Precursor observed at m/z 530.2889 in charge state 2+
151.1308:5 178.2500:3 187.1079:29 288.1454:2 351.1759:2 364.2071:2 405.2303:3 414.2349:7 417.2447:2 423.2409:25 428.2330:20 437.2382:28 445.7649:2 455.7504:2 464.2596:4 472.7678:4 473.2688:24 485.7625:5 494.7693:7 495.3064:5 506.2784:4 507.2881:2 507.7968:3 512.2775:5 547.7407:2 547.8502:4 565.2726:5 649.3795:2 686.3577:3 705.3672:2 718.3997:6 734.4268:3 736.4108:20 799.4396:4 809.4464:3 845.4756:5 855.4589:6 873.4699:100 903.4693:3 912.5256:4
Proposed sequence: RPQLPGSHPA (confident, 99%)
Modifications: none
Molecular formula: C46H74N16O13
Monoisotopic mass: 1058.5621 Da
Precursor error: +1.1 ppm
Share of listed intensity explained: 65%
Backbone bonds with an ion: 6 of 9
Precursor neutral mass: 1058.563 Da
Residues the ladder does not order: P2-L4, P5-G6
Annotation: 187.1079 [y_2] | 364.2071 [b_3-H2O] | 428.2330 [b_8-H2O++] | 437.2382 [b_8++] | 485.7625 [b_9++] | 495.3064 [b_4] | 565.2726 [y_6] | 649.3795 [b_6] | 718.3997 [b_7-H2O] | 736.4108 [b_7] | 845.4756 [a_8] | 855.4589 [b_8-H2O] | 873.4699 [b_8] | 903.4693 [y_9]

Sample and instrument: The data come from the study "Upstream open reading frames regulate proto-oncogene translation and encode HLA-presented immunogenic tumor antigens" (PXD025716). The material is from Homo sapiens. Sample details: material: CD34-enriched hematopoietic progenitor cells from mobilized blood; clinical group: benign (no hematological malignancy); extract: HLA class I peptides (W6/32 immunoaffinity); method: nano-LC-MS/MS, Orbitrap Fusion Lumos, CID, positive. Was there a digestion step? No, the peptides were measured without protease treatment. Fragmentation was carried out by CID.